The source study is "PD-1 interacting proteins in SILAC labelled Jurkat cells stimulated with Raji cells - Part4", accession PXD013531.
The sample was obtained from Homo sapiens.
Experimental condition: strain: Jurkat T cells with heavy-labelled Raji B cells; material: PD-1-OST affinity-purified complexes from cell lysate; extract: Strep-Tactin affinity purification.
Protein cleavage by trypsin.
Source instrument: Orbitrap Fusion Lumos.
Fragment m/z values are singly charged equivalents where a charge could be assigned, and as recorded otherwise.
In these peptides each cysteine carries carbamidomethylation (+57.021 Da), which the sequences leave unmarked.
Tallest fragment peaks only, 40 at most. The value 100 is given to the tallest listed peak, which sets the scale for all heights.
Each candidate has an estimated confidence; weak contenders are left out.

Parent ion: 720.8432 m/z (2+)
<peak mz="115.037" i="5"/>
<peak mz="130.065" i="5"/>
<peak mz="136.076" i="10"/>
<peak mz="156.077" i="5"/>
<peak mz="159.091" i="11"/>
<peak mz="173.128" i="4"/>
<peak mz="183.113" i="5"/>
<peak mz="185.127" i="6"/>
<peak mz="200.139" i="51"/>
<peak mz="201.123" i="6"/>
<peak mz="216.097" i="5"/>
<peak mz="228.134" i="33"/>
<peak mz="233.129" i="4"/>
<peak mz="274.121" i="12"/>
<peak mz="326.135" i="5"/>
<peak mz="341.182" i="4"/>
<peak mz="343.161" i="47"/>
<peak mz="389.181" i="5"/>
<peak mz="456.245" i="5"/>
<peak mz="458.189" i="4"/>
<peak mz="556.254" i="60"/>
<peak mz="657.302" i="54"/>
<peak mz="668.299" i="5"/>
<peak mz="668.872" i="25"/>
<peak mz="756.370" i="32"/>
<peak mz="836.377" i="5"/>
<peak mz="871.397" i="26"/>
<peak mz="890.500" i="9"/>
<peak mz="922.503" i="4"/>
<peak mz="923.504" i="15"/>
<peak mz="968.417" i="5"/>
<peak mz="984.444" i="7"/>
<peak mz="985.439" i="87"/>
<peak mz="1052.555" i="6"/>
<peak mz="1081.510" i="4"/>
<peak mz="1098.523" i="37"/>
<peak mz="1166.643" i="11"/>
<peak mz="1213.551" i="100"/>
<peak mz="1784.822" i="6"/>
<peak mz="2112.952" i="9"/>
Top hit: NIDINDVTPNCR(+10.01) [near certain]
Modified residues: a heavy SILAC label on R12
Molecular formula: C51[13C]6H95N15[15N]4O22S
Calculated mass: 1439.6702 Da
Precursor mass error: +1.1 ppm
Explained intensity: 77%
Cleavages seen: 8 of 11
Species: Homo sapiens
Neutral mass: 1439.672 Da
Annotation:
<peak mz="115.037" i="5"/> "?"
<peak mz="130.065" i="5"/> "?"
<peak mz="136.076" i="10"/> "?"
<peak mz="156.077" i="5"/> "?"
<peak mz="159.091" i="11"/> "?"
<peak mz="173.128" i="4"/> "internal VT-CO"
<peak mz="183.113" i="5"/> "internal VT-H2O"
<peak mz="185.127" i="6"/> "y1"
<peak mz="200.139" i="51"/> "a2"
<peak mz="201.123" i="6"/> "internal VT"
<peak mz="216.097" i="5"/> "?"
<peak mz="228.134" i="33"/> "b2"
<peak mz="233.129" i="4"/> "?"
<peak mz="274.121" i="12"/> "?"
<peak mz="326.135" i="5"/> "b3-NH3"
<peak mz="341.182" i="4"/> "?"
<peak mz="343.161" i="47"/> "b3"
<peak mz="389.181" i="5"/> "?"
<peak mz="456.245" i="5"/> "b4"
<peak mz="458.189" i="4"/> "internal DIND"
<peak mz="556.254" i="60"/> "y4"
<peak mz="657.302" i="54"/> "y5"
<peak mz="668.299" i="5"/> "?"
<peak mz="668.872" i="25"/> "?"
<peak mz="756.370" i="32"/> "y6"
<peak mz="836.377" i="5"/> "?"
<peak mz="871.397" i="26"/> "y7"
<peak mz="890.500" i="9"/> "?"
<peak mz="922.503" i="4"/> "?"
<peak mz="923.504" i="15"/> "?"
<peak mz="968.417" i="5"/> "y8-NH3"
<peak mz="984.444" i="7"/> "?"
<peak mz="985.439" i="87"/> "y8"
<peak mz="1052.555" i="6"/> "?"
<peak mz="1081.510" i="4"/> "?"
<peak mz="1098.523" i="37"/> "y9"
<peak mz="1166.643" i="11"/> "?"
<peak mz="1213.551" i="100"/> "y10"
<peak mz="1784.822" i="6"/> "?"
<peak mz="2112.952" i="9"/> "?"